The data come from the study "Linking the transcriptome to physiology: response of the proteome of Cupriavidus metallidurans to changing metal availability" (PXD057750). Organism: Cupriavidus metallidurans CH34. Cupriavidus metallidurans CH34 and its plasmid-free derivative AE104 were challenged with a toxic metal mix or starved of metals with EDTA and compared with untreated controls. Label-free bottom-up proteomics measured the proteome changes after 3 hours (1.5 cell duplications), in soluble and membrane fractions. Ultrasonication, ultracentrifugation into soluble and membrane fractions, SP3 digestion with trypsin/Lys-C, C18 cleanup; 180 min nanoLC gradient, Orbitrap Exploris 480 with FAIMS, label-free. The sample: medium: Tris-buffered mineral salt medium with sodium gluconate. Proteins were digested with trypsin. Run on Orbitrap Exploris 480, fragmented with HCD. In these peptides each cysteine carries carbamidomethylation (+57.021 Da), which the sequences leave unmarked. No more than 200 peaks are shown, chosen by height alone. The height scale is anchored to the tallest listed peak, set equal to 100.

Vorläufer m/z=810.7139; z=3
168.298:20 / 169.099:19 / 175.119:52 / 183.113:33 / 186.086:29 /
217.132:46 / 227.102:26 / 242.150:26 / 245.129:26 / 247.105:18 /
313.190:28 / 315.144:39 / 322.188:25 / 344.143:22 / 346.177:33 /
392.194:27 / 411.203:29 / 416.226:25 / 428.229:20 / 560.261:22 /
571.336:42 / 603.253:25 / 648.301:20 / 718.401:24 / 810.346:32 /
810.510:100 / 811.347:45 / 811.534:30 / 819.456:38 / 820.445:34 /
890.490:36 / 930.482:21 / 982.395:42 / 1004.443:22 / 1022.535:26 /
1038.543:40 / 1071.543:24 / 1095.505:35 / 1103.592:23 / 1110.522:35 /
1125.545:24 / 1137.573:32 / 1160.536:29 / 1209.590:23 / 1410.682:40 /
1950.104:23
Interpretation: QWIMGDDYTIADMATFPWIR (good, 90%)
PTMs: none
Precursor error: +0.6 ppm
Matched intensity: 23%
Backbone bonds with an ion: 7 of 19
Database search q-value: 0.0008
From protein: Glutathione S-transferase enzyme with thioredoxin-like domain protein (gst, Q1LDI5)
Precursor neutral mass: 2429.120 Da
Residues whose order the peaks leave open: Q1-W2, M4-M13, P17-I19
Assigned peaks: 175.12 y1, 571.34 y4, 718.40 y5, 819.46 y6, 890.49 y7, 315.14 b2, 428.23 b3, 560.26 y9-NH3^2+, 411.20 b3-NH3, 346.18 internal TFP